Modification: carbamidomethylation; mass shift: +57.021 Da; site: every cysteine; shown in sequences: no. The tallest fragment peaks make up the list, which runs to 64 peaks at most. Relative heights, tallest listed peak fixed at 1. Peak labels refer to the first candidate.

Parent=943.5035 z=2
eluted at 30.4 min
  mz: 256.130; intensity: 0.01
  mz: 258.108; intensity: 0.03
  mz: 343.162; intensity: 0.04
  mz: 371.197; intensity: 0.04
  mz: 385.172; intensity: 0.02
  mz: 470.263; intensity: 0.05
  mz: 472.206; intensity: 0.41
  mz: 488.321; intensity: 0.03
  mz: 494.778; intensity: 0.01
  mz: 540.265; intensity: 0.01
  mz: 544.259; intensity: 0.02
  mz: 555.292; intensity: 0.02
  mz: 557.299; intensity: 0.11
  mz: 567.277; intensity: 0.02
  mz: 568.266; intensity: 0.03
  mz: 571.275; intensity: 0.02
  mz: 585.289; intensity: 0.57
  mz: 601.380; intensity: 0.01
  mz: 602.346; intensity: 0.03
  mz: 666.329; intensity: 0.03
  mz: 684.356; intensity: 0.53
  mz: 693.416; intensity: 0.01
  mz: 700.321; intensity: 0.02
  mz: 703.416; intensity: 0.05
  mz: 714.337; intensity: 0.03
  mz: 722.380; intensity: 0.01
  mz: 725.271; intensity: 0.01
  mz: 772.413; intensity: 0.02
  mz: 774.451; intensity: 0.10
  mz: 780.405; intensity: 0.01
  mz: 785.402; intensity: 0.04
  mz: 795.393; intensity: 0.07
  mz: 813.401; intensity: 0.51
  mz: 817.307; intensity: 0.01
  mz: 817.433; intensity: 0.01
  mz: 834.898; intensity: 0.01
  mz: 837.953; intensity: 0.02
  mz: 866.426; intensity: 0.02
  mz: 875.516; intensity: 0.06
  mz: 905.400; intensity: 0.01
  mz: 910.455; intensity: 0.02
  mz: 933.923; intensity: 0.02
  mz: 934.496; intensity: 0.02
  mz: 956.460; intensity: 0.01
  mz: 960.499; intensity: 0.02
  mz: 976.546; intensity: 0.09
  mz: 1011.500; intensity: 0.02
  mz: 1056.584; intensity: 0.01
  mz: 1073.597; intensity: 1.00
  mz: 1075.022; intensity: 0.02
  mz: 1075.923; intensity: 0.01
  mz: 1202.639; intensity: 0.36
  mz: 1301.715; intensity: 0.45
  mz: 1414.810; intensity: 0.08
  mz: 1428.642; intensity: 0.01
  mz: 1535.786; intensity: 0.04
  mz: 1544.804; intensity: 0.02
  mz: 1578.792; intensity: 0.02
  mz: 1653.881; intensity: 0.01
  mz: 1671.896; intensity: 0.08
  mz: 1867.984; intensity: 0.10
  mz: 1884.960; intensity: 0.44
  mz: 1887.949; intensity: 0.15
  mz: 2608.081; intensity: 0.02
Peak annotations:
258.108,int. QE
343.162,b3
470.263,int. VQEI
472.206,b4
488.321,y4
567.277,b5-H2O
568.266,b5-NH3
585.289,b5
684.356,b6
703.416,y6
774.451,y7
785.402,a7
795.393,b7-H2O
813.401,b7
910.455,b8
934.496,precursor-H2O++
976.546,y9
1011.500,b9
1073.597,y10
1202.639,y11
1301.715,y12
1653.881,y15-H2O
1671.896,y15
Candidate peptides:
1) DVQEIVEPTTATNTLVR - firm
Molecular formula: C80H136N22O30; Precursor mass error: +7.0 ppm; Cleavages seen: 11 of 16; Order not fixed by the main ion series: D1-V2, T12-N13, T14-R17

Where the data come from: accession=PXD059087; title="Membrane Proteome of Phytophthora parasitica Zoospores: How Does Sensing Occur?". The origin of the sample is Phytophthora nicotianae. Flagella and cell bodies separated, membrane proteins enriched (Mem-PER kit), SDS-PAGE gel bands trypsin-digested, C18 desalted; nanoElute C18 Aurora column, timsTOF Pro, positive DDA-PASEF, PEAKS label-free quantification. Sample details: material: zoospore flagella membrane fraction; time: zoospore stage; medium: V8 liquid medium, then 2% water agar for 7 days, zoospores released in water; extract: membrane-enriched (Mem-PER), SDS-PAGE gel band in-gel tryptic digest. Proteins were cut into peptides with trypsin. Instrument for these spectra: timsTOF Pro.